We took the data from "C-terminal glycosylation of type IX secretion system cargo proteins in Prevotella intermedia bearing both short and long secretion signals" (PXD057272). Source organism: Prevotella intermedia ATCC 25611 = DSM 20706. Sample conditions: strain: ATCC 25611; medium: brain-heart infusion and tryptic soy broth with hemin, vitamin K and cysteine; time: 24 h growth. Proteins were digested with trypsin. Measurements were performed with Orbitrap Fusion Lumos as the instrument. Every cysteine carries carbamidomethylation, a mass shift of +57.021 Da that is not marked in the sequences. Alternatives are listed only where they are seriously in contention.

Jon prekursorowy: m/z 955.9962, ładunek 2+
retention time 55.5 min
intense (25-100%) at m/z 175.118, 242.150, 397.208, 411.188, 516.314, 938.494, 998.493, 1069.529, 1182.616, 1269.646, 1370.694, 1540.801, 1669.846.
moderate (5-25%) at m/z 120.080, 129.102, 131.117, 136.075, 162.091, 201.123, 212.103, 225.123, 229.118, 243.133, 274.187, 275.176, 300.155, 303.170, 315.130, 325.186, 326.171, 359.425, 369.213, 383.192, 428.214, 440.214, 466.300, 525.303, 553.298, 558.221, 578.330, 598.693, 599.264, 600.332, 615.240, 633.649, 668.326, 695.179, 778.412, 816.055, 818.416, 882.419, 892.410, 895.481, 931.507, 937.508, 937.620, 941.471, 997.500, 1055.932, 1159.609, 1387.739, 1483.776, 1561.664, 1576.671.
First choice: IQEGITSLAGYAEIFE(me)R
ID confidence: 0.85
Alternative assignments: none of these [0.15]
Modified residues: methylation on E16 | Elemental formula: C86H135N21O28 | Error: -0.4 ppm | Backbone bonds with an ion: 12 of 16 | Stretches of unproven order: I1-Q2, A12-E13, I14-E16
Peaks accounted for: 175.12 [y1]; 578.33 [y4]; 778.41 [y6]; 941.47 [y7]; 998.49 [y8]; 1069.53 [y9]; 1182.62 [y10]; 1269.65 [y11]; 1370.69 [y12]; 1483.78 [y13]; 1540.80 [y14]; 1669.85 [y15]; 242.15 [b2]; 428.21 [b4]; 225.12 [b2-NH3]; 411.19 [b4-NH3]; 895.48 [b9-H2O]; 201.12 [int. SL]; 243.13 [int. EI]; 300.16 [int. EGI]; 315.13 [int. QEG]; 120.08 [immonium F]; 136.08 [immonium Y]